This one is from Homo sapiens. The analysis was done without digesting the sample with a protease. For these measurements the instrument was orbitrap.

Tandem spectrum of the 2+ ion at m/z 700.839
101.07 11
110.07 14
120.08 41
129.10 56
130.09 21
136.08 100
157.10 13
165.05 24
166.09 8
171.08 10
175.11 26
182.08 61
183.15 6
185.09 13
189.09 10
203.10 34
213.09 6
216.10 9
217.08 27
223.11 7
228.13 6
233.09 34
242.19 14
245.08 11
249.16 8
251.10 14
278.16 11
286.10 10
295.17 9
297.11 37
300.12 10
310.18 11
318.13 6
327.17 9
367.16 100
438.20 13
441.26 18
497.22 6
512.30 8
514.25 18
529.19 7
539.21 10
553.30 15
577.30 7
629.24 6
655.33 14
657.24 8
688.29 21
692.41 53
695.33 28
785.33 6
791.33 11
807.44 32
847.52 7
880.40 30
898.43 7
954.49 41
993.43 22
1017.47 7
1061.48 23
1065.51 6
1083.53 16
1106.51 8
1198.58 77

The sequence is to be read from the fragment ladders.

The precursor at m/z 700.839, charge 2+, has a neutral mass of 1399.663 Da.

y series, read from the C-terminus, starting from water plus a proton (19.018):
y1 182.08: +163.06 = Y
y2 295.17: +113.09 = L/I
y? 692.41: +397.24 = a stretch of undetermined residues
y? 807.44: +115.03 = D
y? 954.49: +147.05 = F
y? 1083.53: +129.04 = E
Intact peptide (MH+) less the final y ion: 317.14 = a stretch of undetermined residues

From a start of one proton (1.007), the b ions read from the N-terminal end:
b2 203.10: +202.09 = a gap consistent with A + M, or C + V, or T + T
b3 318.13: +115.03 = D
b? 993.43: +675.30 = a stretch of undetermined residues
b? 1106.51: +113.08 = L/I
What remains between the final b ion and the whole peptide (MH+, less water)? 276.15 = a gap consistent with L/I + Y

The complement of y 692.41 lies 284.16 from b 993.43: a gap consistent with Q + R

What the steps support is [202.09]DEFD[284.16]LLY; they leave the rest open. Each L may be isoleucine.

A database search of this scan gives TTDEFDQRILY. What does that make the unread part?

TT accounts for the 202.09 gap (calc. 202.095).
QR accounts for the 284.16 gap (calc. 284.160).
The whole peptide comes to 1399.662 Da, against 1399.663 measured.

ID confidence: very high
Fragment assignments: {"Y immonium": 136.08, "y9+": 1198.58, "y1+": 182.08, "y5+": 692.41, "y7+": 954.49, "F immonium": 120.08, "b2+": 203.10, "y6+": 807.44, "int(TD)": 217.08, "a2+": 175.11, "b8+": 993.43, "y8+": 1083.53, "b2-H2O+": 185.09, "Q immonium": 101.07, "int(DE)": 245.08, "b3-H2O+": 300.12, "int(TD-CO)": 189.09, "y2+": 295.17, "b9+": 1106.51, "b8++": 497.22, "b3+": 318.13}